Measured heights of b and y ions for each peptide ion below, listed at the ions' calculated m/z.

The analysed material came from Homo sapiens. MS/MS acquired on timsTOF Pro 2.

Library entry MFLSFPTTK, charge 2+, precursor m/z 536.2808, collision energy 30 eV
279.116	33	b2
349.208	11	y3
392.200	20	b3
446.261	100	y4
479.232	10	b4
593.329	14	y5
680.361	26	y6
793.445	28	y7
940.514	4	y8

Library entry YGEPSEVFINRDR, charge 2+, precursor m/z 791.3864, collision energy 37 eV
350.135	100	b3
560.290	18	y4
663.262	70	b6
762.330	62	b7
919.511	41	y7
1292.627	45	b11
1407.654	27	b12

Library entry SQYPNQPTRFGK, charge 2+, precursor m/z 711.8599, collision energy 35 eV
216.098	74	b2
379.161	19	b3
608.352	80	y5
705.404	58	y6
718.315	14	b6
833.463	32	y7
947.506	29	y8
1044.558	100	y9
1207.622	39	y10

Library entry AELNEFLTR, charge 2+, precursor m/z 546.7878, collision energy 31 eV
201.087	25	b2
276.167	16	y2
314.171	15	b3
389.251	23	y3
428.214	20	b4
536.319	68	y4
665.362	42	y5
704.325	4	b6
779.405	100	y6
892.489	72	y7
1021.531	18	y8

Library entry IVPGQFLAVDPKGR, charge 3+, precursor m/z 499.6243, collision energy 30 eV
360.235	22	y3
428.256	16	y8(2+)
457.288	100	y4
501.790	26	y9(2+)
565.819	26	y10(2+)
572.315	20	y5
671.383	31	y6
742.421	34	y7
855.505	20	y8
1002.573	21	y9
1187.653	15	y11